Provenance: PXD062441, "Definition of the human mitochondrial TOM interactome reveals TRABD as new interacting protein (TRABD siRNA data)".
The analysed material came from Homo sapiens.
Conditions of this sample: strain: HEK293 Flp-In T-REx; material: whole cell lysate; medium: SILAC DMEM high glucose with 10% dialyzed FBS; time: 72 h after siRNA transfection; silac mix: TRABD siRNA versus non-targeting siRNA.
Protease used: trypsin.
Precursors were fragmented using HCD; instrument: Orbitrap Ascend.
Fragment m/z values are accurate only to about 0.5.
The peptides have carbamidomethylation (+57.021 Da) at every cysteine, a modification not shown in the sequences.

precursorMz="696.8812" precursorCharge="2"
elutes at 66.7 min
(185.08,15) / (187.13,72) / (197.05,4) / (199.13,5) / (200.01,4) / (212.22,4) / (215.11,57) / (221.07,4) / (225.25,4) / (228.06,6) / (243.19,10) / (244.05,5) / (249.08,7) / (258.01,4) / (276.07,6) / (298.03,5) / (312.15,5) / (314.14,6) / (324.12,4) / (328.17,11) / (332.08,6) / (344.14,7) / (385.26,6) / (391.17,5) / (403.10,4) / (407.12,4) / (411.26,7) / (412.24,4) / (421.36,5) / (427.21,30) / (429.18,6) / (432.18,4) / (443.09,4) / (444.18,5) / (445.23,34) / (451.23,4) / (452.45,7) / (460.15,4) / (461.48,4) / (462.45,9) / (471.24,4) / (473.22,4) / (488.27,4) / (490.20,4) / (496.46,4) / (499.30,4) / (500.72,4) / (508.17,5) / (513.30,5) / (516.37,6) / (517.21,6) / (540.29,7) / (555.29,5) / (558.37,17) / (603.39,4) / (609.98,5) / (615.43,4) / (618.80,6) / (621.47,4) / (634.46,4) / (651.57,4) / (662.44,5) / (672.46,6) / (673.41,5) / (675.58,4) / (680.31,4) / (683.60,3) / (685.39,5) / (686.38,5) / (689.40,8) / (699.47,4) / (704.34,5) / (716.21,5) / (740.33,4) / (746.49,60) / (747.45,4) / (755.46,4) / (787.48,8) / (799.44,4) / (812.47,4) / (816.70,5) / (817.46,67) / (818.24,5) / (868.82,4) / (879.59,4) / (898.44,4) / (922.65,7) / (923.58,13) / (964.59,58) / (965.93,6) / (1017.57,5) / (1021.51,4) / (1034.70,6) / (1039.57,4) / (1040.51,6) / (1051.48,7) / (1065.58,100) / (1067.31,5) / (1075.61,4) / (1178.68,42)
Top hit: TLITFAGMIPYR[Label:13C(6)15N(4)]
Reliability: firm, 99%
PTMs: a heavy SILAC label on R12
Chemical formula: C59[13C]6H103N11[15N]4O16S
Calculated mass: 1391.7511 Da
Error: -2.3 ppm
Share of listed intensity explained: 58%
Source protein: Nuclear pore complex protein Nup93 (NUP93, Q8N1F7)
Organism: Homo sapiens
Order not fixed by the main ion series: T1-L2, M8-I9, P10-Y11
Explained peaks: 185.08 is y1; 445.23 is y3; 689.40 is y5; 746.49 is y6; 817.46 is y7; 964.59 is y8; 1065.58 is y9; 1178.68 is y10; 215.11 is b2; 328.17 is b3; 704.34 is b7; 427.21 is y3-H2O; 411.26 is b4-H2O; 187.13 is a2; 558.37 is y4 or b5-H2O; 747.45 is y6 13C